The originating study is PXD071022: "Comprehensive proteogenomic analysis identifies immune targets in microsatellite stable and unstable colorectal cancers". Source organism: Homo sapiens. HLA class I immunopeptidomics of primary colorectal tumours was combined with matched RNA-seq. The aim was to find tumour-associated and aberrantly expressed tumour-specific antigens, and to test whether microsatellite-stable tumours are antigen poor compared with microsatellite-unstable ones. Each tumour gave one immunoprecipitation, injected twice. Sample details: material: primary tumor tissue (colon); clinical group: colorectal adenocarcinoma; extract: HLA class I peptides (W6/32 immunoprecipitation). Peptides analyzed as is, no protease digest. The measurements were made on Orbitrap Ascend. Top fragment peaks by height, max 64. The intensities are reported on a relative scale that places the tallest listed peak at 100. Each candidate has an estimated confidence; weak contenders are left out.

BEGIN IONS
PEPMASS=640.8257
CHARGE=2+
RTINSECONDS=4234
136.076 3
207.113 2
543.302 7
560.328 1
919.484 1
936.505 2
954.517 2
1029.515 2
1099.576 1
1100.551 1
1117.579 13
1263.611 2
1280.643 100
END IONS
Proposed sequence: YAFLRREYY [0.90]
PTMs: none
Molecular formula: C62H85N15O15
Theoretical neutral mass: 1279.6350 Da
Precursor error: +1.5 ppm
Intensity explained: 92%
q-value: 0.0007
Protein's organism: Homo sapiens
Neutral mass: 1279.637 Da
What each peak is: 136.076 -> Y immonium, 207.113 -> a2, 919.484 -> b7-NH3, 936.505 -> b7, 1029.515 -> y7-NH3, 1099.576 -> b8, 1100.551 -> y8-NH3, 1117.579 -> y8, 1280.643 -> precursor